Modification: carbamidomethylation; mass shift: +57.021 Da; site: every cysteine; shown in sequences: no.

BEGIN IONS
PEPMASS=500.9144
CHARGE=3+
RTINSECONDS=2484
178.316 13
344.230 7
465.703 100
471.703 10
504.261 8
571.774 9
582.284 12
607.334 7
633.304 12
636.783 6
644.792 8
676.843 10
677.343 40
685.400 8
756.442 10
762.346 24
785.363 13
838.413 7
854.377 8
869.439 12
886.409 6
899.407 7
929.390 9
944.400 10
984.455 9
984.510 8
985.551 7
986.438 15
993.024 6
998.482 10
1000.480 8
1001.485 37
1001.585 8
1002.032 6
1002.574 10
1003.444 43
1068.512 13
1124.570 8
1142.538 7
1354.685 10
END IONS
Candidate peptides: {"LVNCEEHSRIPF": "99%"}
Mass error: +1.5 ppm
Share of listed intensity explained: 24%
Bond coverage: 9 of 11
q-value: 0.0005
Taxon: Homo sapiens
Neutral mass: 1499.721 Da
Order not fixed by the main ion series: L1-V2, I10-P11
Peak labels: 344.23 -> c3, 504.26 -> c4, 571.77 -> c9²⁺, 633.30 -> c5, 636.78 -> z10²⁺, 644.79 -> y10²⁺, 676.84 -> c11²⁺, 762.35 -> c6, 869.44 -> z7, 899.41 -> c7, 986.44 -> c8, 998.48 -> z8, 1142.54 -> c9

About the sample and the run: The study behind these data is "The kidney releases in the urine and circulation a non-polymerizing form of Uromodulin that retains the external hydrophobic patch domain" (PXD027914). Sampled organism(s): Homo sapiens. The sample: method: Orbitrap Fusion Lumos, chymotrypsin digest, EThcD. Proteolysis was carried out with chymotrypsin. Fragmented by EThcD.